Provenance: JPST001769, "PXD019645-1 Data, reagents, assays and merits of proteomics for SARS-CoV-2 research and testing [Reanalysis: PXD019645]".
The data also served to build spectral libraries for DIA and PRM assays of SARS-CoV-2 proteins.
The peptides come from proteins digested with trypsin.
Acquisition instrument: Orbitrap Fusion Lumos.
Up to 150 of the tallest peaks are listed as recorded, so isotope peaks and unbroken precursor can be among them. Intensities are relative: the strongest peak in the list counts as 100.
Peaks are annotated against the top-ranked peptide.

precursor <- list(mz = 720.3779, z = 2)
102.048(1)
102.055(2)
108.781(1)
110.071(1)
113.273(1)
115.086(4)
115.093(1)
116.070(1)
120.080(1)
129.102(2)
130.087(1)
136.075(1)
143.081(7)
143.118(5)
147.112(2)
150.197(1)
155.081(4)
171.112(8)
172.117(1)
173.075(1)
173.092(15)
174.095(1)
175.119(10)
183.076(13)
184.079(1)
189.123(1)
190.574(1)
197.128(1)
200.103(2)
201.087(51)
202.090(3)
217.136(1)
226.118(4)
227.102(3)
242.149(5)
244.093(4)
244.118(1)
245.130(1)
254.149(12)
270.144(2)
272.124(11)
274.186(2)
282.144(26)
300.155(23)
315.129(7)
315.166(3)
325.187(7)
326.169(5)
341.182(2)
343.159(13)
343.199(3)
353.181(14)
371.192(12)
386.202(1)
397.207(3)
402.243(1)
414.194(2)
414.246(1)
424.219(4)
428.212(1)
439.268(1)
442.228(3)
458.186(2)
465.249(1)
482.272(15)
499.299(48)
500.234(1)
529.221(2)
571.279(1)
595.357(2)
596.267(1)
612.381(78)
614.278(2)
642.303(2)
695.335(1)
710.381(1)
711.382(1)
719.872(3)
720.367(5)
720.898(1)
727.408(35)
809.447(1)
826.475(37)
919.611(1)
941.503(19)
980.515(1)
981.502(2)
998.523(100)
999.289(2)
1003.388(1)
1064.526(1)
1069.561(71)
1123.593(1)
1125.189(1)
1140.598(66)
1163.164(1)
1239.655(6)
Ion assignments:
a_1: 102.055
int AA-CO: 115.086
int AA: 143.081
int AV-CO: 143.118
int AV: 171.112
int AV isotope: 172.117
a_2: 173.092
a_2 isotope: 174.095
y_1: 175.119
b_2-H2O: 183.076
b_2-H2O isotope: 184.079
int AAG: 200.103
b_2: 201.087
b_2 isotope: 202.090
int PQ: 226.118
int AVA: 242.149
int AGD: 244.093
int GDV: 272.124
y_2: 274.186
b_3-H2O: 282.144
b_3: 300.155
int AAGD: 315.129
int PQV: 325.187
int DLP: 326.169
int AGDV: 343.159
a_4: 343.199
b_4-H2O: 353.181
b_4: 371.192
y_3: 402.243
b_5-H2O: 424.219
b_5: 442.228
y_4-NH3: 482.272
y_4: 499.299
y_5-NH3: 595.357
b_7-H2O: 596.267
y_5: 612.381
b_7: 614.278
b_8-H2O: 695.335
y_6-NH3: 710.381
y_6: 727.408
y_7-NH3: 809.447
y_7: 826.475
y_8: 941.503
y_9-H2O: 980.515
y_9-NH3: 981.502
y_9: 998.523
y_10: 1069.561
y_11: 1140.598
y_12: 1239.655
Peptide: EAVAAGDVDLPQVR
Certainty: secure
Elemental formula: C61H102N18O22; Explained intensity: 90%; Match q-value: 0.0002; Observed mass: 1438.741 Da; Residues whose order the peaks leave open: E1-A2